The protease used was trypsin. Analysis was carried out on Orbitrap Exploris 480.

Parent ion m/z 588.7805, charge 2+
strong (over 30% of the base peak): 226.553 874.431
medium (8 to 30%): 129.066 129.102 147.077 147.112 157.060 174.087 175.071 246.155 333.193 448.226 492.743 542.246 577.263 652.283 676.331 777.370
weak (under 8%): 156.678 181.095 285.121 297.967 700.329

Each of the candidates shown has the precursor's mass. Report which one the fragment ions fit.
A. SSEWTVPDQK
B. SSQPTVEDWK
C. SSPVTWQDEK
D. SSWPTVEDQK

It's B: SSQPTVEDWK. The counts of b and y ions that match are 2 for A, 7 for B, 2 for C and 2 for D.

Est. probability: 0.99
Assignments:
ion	m/z
y7	874.431
y2	333.193
internal PTVED	542.246
a2	147.077
b2-H2O	157.060
y4	577.263
y6	777.370
y8-H2O^2	492.743
y1-H2O	129.102
y5	676.331
y1	147.112
b2	175.071
b3-H2O	285.121